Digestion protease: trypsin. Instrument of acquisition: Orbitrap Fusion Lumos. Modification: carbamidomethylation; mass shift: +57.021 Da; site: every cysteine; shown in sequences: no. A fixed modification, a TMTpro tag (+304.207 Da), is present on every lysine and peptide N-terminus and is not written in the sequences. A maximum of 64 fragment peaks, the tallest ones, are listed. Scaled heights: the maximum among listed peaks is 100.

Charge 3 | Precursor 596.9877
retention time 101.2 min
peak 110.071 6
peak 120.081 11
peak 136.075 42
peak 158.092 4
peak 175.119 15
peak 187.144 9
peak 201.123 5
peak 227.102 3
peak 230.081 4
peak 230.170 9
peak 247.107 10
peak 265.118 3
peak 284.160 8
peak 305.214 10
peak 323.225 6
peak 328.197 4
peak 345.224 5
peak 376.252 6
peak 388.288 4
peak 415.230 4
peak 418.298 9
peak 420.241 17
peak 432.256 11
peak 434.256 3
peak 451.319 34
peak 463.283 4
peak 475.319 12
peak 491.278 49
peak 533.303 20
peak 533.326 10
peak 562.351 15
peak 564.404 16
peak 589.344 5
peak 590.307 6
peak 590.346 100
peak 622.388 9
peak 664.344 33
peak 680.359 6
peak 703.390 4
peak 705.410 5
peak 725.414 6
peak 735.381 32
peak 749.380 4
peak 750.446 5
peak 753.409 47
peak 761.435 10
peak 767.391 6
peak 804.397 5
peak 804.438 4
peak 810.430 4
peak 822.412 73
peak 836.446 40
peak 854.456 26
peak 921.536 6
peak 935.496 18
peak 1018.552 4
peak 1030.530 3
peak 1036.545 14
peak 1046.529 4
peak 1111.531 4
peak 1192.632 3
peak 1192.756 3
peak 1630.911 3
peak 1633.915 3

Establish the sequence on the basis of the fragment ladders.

The precursor, m/z 596.9877 with charge state 3+, has neutral mass 1787.941 Da.

y series, C-terminal end first, starting from the mass of water plus a proton (19.018):
y1 175.119: +156.101 = R
y3 345.224: +170.105 = a gap that could be A + V, or G + L/I
y4 432.256: +87.032 = S
y5 533.303: +101.047 = T
y6 664.344: +131.041 = M
y7 735.381: +71.037 = A
y8 822.412: +87.031 = S
y9 935.496: +113.084 = L/I
y10 1036.545: +101.049 = T
From: last y ion; to: whole peptide (MH+); difference: 752.40 = unidentified residues

Reading from the N-terminal end, the b series starts at a proton (1.007):
b1 420.241: +419.234 = D with the terminal +304.21
b2 491.278: +71.037 = A
b3 590.346: +99.068 = V
b4 753.409: +163.063 = Y
b5 854.456: +101.047 = T

From these steps alone: DAVYTLSAMTS{170.105}R. L = Leu or Ile.

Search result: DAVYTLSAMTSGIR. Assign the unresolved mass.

GI weighs 170.106, for the gap of 170.105.
Whole peptide: calculated 1787.941 Da, measured 1787.941.

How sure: 0.99
Marked peaks: b3 = 590.346; y8 = 822.412; b2 = 491.278; b4 = 753.409; Y immonium = 136.075; b5-H2O = 836.446; y6 = 664.344; y7 = 735.381; b5 = 854.456; y5 = 533.303; y9 = 935.496; b1 = 420.241; y1 = 175.119; a3 = 562.351; y10 = 1036.545; y4 = 432.256; whole tag = 305.214; internal YT-H2O = 247.107; a4 = 725.414; y3 = 345.224; y8-H2O = 804.397; internal LS = 201.123; a2 = 463.283; y4-NH3 = 415.230; y1-NH3 = 158.092; y3-NH3 = 328.197; internal YT = 265.118
Another precursor seems to contribute: LDIDPETITWQR [z=3] - b2 = 533.326; y4 = 590.307; y5 = 703.390; b4 = 761.435; y6 = 804.438; y8 = 1030.530